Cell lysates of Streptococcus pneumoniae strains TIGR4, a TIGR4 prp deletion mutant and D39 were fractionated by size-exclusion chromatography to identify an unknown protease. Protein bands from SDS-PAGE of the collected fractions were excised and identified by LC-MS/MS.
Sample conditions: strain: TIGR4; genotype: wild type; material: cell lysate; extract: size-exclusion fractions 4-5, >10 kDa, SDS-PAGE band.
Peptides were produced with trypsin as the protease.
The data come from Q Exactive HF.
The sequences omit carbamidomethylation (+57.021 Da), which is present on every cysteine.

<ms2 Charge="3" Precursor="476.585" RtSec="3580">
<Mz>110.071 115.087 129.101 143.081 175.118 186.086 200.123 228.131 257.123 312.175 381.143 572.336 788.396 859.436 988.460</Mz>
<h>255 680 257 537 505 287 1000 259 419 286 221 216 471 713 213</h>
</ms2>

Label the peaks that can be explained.
* 175.12 = y1
* 312.18 = y2
* 572.34 = y4
* 788.40 = y6
* 859.44 = y7
* 143.08 = b2
* 257.12 = b3
* 115.09 = a2
* 186.09 = int(AN)
* 228.13 = int(NI)
* 110.07 = imm(H)

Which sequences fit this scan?
1) AANIAQASEFIHR, probability 99%

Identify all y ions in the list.
y1, y2, y4, y6 and y7.

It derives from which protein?
ABC transporter, ATP-binding/permease protein (SPD_1902, A0A0H2ZRX9, Streptococcus pneumoniae), residues 437 to 449.